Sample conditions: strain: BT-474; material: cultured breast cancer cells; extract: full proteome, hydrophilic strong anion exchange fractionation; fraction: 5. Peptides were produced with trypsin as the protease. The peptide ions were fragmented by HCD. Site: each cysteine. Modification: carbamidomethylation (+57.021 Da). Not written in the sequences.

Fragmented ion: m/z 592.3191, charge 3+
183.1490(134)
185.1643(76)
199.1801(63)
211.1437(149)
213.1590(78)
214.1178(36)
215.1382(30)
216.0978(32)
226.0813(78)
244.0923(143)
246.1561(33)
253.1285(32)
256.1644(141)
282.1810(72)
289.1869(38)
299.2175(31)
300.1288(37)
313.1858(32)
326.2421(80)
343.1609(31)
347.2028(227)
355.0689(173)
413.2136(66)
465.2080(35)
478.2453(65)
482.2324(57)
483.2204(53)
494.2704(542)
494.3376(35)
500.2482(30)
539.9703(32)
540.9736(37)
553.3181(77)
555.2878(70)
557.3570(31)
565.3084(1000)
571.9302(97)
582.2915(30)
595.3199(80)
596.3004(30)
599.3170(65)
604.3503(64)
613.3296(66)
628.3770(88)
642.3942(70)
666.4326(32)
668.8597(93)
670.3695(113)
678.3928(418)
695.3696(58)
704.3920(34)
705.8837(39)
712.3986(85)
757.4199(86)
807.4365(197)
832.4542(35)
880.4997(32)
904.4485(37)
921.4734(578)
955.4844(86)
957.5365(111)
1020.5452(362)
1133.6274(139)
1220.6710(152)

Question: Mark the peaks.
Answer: y2 (246.16); y3 (347.20); y4 (494.27); y5 (565.31); y6 (678.39); y7 (807.44); y8 (921.47); y9 (1020.55); y10 (1133.63); y11 (1220.67); b2 (256.16); b3 (313.19); b5 (555.29); y8-NH3 (904.45); internal LV-CO (185.16); internal LV (213.16); internal VN (214.12); internal QS (216.10); internal NE-H2O (226.08); internal NE (244.09); internal GNQ (300.13); internal VNE (343.16); internal IGNQ (413.21)

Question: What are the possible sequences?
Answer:
1. (carb)-VIGNQSLVNELAFTAR (99%)

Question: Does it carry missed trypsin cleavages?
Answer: It has none.